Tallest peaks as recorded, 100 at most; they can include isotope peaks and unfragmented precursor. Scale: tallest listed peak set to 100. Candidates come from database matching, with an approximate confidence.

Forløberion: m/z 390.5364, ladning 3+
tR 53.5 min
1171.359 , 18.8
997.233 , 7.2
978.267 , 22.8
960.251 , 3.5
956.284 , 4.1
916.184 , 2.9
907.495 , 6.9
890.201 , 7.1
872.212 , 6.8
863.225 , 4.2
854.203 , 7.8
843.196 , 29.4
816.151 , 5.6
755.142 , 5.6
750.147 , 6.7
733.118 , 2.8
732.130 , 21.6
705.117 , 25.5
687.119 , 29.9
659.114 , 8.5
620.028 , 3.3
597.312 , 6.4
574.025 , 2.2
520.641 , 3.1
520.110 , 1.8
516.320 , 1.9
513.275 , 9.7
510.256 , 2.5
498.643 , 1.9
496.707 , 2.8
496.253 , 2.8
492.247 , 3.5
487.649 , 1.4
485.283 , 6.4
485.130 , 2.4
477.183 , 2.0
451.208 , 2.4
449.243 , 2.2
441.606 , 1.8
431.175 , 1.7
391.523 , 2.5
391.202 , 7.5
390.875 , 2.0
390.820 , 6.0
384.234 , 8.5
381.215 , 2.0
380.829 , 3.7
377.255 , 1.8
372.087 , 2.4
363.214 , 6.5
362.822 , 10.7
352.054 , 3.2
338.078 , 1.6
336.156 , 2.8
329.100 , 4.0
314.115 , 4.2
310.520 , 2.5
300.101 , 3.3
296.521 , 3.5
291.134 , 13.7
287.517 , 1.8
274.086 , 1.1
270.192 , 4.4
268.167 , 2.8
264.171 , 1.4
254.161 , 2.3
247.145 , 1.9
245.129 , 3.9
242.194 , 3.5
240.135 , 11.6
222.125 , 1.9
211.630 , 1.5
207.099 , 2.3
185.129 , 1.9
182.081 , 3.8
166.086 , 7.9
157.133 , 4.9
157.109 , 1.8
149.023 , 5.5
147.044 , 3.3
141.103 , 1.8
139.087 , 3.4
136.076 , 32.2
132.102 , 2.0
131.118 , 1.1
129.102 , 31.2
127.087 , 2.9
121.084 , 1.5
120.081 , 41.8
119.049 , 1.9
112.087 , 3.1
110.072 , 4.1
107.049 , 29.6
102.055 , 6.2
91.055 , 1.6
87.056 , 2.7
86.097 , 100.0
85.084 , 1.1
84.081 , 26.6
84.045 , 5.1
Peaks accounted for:
- imm. E-H2O, 84.045
- imm. K-NH3, 84.081
- imm. K-NH3 isotope, 85.084
- imm. L/I, 86.097
- imm. N, 87.056
- imm. E, 102.055
- imm. R-NH3, 112.087
- imm. F, 120.081
- imm. F isotope, 121.084
- b2-NH3 2+, 127.087
- y1, 166.086
- a2, 242.194
- b2, 270.192
- y3, 381.215
- b3, 384.234
- a4, 485.283
- y4-H2O, 492.247
- b4-NH3, 496.253
- y4, 510.256
- b4, 513.275
Candidate: RINEFEKSF
Reliability: very high, 99%
Elemental formula: C53H80N14O16 | Theoretical neutral mass: 1168.5877 Da | Error: -0.3 ppm | Cleavages seen: 6 of 8 | Taxon: Homo sapiens | Measured neutral mass: 1168.587 Da | Order taken from the database: R1-I2, K7-S8

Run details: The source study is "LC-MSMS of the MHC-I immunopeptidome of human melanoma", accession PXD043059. Sample from Homo sapiens. Experimental condition: extract: MHC class I immunoprecipitated peptides. There was no protease digestion in this experiment. The peptides were measured on orbitrap.